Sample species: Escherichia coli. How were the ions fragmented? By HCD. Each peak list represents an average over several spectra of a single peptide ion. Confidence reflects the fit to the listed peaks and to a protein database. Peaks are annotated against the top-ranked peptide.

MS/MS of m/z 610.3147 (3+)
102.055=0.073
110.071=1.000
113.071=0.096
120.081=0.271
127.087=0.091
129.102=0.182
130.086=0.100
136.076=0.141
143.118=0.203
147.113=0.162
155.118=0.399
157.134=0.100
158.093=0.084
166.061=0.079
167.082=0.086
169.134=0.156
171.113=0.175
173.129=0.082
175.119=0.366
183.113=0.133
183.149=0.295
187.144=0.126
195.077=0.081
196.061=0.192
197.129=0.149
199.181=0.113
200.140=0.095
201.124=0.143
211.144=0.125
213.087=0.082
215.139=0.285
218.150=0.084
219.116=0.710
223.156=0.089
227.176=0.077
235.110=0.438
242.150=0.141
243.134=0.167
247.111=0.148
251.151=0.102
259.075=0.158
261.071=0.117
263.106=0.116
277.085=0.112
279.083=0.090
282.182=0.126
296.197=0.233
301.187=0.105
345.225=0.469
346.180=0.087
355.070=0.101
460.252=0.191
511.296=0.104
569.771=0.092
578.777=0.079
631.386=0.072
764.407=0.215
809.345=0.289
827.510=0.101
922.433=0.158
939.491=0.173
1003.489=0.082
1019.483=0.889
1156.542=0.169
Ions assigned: 175.119 is y1, 345.225 is y3, 460.252 is y4, 809.345 is y7, 922.433 is y8, 1019.483 is y9, 1156.542 is y10, 578.777 is y10²⁺, 247.111 is b2, 346.180 is b3, 158.093 is y1-NH3, 569.771 is y10-H2O²⁺, 183.113 is b2-CH4SO, 282.182 is b3-CH4SO, 219.116 is a2, 110.071 is imm(H)
Peptide: M[+15.9949]VVTLIHPIAM[+31.9898]DDGLR
Conf.: firm
Mods: oxidation on M1 and dioxidation on M11
Calculated mass: 1827.9223 Da
Matched intensity: 42%